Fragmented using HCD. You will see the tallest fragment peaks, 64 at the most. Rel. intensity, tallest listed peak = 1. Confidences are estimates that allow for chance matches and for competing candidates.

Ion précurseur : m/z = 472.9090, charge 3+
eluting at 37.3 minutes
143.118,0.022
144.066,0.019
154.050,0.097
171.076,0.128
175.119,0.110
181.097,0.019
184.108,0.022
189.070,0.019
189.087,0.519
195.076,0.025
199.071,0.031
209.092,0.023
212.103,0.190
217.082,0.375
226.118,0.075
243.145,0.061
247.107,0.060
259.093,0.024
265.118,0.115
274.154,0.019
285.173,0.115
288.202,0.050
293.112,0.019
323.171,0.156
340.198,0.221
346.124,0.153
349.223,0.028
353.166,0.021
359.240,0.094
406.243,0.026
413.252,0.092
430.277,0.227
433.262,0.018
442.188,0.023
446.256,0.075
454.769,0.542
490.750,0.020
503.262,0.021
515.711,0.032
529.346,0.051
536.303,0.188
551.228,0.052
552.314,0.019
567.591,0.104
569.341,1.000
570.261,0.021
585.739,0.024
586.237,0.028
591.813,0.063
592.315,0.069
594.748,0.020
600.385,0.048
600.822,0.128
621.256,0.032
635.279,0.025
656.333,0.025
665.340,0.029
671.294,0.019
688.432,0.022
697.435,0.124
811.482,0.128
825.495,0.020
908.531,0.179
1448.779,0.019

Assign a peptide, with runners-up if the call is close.
SEEYPNKPPTVR
P(correct): 0.99

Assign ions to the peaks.
y1 = 175.119, y5 = 569.341, y5++ = 285.173, y6 = 697.435, y6++ = 349.223, y7 = 811.482, y7++ = 406.243, y8 = 908.531, y8++ = 454.769, y9++ = 536.303, y10++ = 600.822, y11++ = 665.340, b2 = 217.082, b3 = 346.124, y5-NH3 = 552.314, y8-NH3++ = 446.256, y10-H2O++ = 591.813, y10-NH3++ = 592.315, y11-H2O++ = 656.333, b2-H2O = 199.071, a2 = 189.087, internal PN-CO = 184.108, internal PN = 212.103, internal NK = 243.145, internal EE = 259.093, internal EY-CO = 265.118, internal EY = 293.112, internal PNK = 340.198, internal YPNK = 503.262

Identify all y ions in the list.
y1, y5, y6, y7, y8, y9, y10 and y11.